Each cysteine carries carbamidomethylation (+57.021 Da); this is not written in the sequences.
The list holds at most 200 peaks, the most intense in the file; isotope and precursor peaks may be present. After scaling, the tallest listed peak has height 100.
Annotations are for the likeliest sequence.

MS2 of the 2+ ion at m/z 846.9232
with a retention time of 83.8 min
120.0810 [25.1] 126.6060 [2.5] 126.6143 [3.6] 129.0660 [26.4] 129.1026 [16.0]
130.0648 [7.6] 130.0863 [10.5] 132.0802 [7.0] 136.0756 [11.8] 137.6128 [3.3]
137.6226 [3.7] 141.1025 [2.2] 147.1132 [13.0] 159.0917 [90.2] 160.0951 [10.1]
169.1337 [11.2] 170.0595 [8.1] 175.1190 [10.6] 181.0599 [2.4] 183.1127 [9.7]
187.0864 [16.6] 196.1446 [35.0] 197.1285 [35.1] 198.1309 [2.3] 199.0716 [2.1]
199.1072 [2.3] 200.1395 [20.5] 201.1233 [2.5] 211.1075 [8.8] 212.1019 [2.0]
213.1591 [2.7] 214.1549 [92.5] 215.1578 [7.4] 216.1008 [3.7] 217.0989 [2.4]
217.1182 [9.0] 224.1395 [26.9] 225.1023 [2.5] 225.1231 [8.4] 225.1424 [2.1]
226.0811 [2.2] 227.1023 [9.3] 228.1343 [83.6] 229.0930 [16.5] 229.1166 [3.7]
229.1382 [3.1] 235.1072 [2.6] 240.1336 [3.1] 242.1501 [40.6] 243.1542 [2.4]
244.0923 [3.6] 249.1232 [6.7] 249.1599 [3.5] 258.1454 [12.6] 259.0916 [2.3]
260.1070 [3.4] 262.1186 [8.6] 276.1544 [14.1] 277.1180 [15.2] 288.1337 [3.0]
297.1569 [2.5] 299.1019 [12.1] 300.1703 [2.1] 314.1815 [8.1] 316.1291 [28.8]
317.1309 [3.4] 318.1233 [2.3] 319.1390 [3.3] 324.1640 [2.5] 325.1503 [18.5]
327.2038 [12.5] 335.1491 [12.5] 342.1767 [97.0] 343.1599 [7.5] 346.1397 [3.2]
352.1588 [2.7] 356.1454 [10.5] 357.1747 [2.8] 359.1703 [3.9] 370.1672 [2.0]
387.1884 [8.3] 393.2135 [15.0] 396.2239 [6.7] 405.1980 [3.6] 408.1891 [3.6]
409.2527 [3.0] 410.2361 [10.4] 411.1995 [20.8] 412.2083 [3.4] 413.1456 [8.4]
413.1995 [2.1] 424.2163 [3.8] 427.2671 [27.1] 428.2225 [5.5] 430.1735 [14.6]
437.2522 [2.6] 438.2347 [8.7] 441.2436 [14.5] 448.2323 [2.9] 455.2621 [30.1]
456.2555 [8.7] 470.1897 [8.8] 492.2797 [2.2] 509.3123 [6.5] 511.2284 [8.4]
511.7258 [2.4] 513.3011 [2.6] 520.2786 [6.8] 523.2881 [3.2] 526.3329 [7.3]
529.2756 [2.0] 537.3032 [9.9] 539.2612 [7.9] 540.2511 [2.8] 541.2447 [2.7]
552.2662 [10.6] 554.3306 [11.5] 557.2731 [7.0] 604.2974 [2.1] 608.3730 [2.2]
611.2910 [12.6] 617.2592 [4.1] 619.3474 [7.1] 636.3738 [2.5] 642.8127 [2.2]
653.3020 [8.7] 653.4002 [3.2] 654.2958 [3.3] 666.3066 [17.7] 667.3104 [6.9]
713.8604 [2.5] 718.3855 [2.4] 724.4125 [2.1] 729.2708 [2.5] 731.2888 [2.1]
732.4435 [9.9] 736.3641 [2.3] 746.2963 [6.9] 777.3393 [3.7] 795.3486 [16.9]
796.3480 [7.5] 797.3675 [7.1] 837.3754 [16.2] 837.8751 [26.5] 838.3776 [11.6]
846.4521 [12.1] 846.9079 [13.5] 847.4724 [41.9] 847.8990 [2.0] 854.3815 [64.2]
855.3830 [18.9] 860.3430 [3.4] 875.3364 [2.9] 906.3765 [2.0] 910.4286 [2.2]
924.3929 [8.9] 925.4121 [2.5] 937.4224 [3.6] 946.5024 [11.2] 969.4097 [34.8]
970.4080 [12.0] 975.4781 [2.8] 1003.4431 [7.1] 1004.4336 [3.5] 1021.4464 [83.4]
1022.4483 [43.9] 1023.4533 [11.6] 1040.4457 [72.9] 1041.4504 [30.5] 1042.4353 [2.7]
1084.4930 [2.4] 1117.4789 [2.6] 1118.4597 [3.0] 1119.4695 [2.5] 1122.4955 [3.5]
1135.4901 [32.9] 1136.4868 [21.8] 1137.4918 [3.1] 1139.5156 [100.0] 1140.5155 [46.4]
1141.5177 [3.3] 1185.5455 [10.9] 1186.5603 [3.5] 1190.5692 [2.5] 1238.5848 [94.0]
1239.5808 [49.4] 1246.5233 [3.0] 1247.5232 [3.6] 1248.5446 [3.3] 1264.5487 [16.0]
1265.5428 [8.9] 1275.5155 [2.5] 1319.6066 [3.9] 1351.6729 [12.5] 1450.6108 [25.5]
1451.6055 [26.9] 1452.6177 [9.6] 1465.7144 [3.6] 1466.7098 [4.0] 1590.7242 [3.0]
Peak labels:
136.0756	immonium Y
175.1190	y1
200.1395	a2
211.1075	b2-NH3
228.1343	b2
229.1382	b2 M+1
244.0923	ADG internal
314.1815	a3
318.1233	y2-NH3
324.1640	b3-H2O
325.1503	b3-NH3
327.2038	NIV internal
335.1491	y2
342.1767	b3
343.1599	VADG internal
427.2671	a4
437.2522	b4-H2O
438.2347	b4-NH3
441.2436	NNIV internal
448.2323	y3
455.2621	b4
526.3329	a5
537.3032	b5-NH3
554.3306	b5
611.2910	y4
636.3738	b6-NH3
653.4002	b6
797.3675	y6
854.3815	y7
855.3830	y7 M+1
969.4097	y8
970.4080	y8 M+1
1040.4457	y9
1041.4504	y9 M+1
1122.4955	y10-NH3
1139.5156	y10
1140.5155	y10 M+1
1141.5177	y10 M+2
1238.5848	y11
1239.5808	y11 M+1
1351.6729	y12
1465.7144	y13
1466.7098	y13 M+1
Top candidate: LNNIVVADGGEYICR (0.99)
Mods: only the fixed ones | Molecular formula: C72H117N21O24S | Precursor mass error: +1.0 ppm | Explained intensity: 39% | Bonds covered: 12 of 14 | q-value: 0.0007 | Source protein: Uncharacterized protein (NEMVEDRAFT_v1g241557, A7RYG4) | Species: Nematostella vectensis | Precursor neutral mass: 1691.832 Da | Peptide ends: one end was not made by the enzyme

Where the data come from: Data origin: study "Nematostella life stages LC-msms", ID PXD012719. The analysed material came from Nematostella vectensis. The peptides come from proteins digested with trypsin. Instrument = Q Exactive; fragmentation = HCD.